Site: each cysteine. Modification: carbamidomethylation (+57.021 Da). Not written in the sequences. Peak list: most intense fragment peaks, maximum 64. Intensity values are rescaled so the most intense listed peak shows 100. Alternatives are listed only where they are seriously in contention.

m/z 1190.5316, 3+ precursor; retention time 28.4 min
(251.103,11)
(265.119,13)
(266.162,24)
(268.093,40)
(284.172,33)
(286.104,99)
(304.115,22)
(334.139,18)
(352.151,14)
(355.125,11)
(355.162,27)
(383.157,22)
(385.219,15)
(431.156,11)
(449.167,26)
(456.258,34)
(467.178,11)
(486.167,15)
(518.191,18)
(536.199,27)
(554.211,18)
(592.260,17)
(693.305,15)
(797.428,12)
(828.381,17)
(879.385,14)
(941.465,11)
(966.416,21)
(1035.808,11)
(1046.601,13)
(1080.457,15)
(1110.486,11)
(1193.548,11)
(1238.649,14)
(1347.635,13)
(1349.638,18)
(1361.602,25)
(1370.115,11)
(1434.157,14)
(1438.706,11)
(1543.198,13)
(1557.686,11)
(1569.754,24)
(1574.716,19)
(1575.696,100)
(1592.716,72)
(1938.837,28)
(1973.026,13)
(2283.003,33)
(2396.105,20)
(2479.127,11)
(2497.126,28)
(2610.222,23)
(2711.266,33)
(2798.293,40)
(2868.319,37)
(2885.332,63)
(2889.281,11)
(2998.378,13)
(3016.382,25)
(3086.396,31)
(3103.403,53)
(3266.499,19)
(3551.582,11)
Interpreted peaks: y2 +HK 284.17; y3 +T 385.22; y4 +A 456.26; y9 1110.49; y11 +HN 1361.60; y15 1938.84; y18 +TKD 2283.00; y19 +L 2396.11; y20 +T 2497.13; y21 +L 2610.22; y22 +T 2711.27; y23 +S 2798.29; y24 +S 2885.33; y25 +M 3016.38; y26 +S 3103.40; y27 +Y 3266.50; b3 +DST 304.12; b4 +Y 467.18; b5 +S 554.21; b26++ 1557.69; y2-H2O 266.16; y20-H2O 2479.13; y22-NH3++ 1347.64; y24-NH3 2868.32; y24-H2O++ 1434.16; y25-H2O 2998.38; y26-NH3 3086.40; y26-H2O++ 1543.20; b3-H2O 286.10; b4-H2O 449.17; b5-H2O 536.20; internal-YS 251.10; internal-TY 265.12; internal-STY-H2O 334.14; internal-STY 352.15
Sequence: DSTYSMSSTLTLTKDEYERHNSYTCE(me)ATHK
Match confidence: moderate, 75%
Precursor neutral mass: 3568.573 Da

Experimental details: Cleavage enzyme: trypsin. Which instrument? Q Exactive.